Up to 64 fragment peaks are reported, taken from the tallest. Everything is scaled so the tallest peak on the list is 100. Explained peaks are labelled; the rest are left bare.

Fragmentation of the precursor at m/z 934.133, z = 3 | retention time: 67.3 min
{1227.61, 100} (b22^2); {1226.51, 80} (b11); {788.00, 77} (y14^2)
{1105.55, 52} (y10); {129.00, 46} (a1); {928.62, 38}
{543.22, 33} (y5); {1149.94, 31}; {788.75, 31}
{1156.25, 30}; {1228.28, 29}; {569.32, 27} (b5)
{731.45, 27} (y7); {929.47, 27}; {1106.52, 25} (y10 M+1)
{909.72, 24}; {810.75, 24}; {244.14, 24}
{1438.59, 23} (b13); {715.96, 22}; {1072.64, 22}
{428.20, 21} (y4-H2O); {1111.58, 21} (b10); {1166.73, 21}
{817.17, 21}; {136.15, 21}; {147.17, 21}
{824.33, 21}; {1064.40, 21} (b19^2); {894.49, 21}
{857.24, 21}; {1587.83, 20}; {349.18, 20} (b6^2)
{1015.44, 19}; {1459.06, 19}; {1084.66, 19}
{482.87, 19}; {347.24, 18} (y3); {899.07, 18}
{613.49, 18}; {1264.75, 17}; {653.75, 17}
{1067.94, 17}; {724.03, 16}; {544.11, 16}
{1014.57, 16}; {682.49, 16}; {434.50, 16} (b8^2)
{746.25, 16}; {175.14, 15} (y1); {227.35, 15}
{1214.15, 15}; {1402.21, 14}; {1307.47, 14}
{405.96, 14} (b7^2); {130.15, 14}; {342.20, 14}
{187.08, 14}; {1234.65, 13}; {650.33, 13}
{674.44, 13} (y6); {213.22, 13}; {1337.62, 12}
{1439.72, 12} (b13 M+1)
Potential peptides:
1. RELAVQLGMLDPDEKDMQGMPVTAR (confidence 99%)
Monoisotopic mass: 2799.3718 Da | Matched intensity: 43% | Bond coverage: 13 of 24 | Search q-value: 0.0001 | Protein match: Peroxiredoxin-6 (prdx6.S, Q7SYQ4) | Residues: 107-131 | Organism: Xenopus laevis

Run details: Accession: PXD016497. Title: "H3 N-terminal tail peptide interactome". Source organism: Xenopus laevis. Experimental condition: material: egg extract; extract: biotinylated H3.3 N-terminal tail peptide pull-down, streptavidin beads. The proteins had been digested by trypsin. Spectra were acquired by HCD fragmentation; the instrument was Orbitrap Fusion. The fragment scans are low resolution (about ±0.5 m/z).